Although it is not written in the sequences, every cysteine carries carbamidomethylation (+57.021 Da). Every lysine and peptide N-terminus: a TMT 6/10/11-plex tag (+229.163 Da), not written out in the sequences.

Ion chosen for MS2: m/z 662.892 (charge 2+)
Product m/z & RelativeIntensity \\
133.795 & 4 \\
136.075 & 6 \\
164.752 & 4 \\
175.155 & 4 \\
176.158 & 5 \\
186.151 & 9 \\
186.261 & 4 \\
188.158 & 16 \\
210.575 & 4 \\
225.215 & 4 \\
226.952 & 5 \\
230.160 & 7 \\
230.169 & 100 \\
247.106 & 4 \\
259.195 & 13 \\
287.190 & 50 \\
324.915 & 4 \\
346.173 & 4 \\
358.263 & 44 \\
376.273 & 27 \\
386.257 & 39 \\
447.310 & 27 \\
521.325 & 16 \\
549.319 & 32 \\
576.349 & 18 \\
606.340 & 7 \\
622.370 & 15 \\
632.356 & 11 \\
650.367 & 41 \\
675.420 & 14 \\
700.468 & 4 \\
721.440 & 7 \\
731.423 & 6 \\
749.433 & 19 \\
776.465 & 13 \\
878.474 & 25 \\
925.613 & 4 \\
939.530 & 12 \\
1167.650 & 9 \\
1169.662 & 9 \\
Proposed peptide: GVYTVEAK
ID confidence: 0.99
Modifications: only the fixed ones | Theoretical neutral mass: 1323.7804 Da | Measured neutral mass: 1323.769 Da | Order not shown by the fragments: none
Peak identities:
136.075	Imm-Y
230.169	cleaved tag
259.195	a1
287.190	b1
358.263	a2
376.273	y1
386.257	b2
447.310	y2
521.325	a3
549.319	b3
576.349	y3
622.370	a4
632.356	b4-H2O
650.367	b4
675.420	y4
721.440	a5
731.423	b5-H2O
749.433	b5
776.465	y5
878.474	b6
939.530	y6

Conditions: Proteins were proteolysed with trypsin. The experiment used HCD for fragmentation.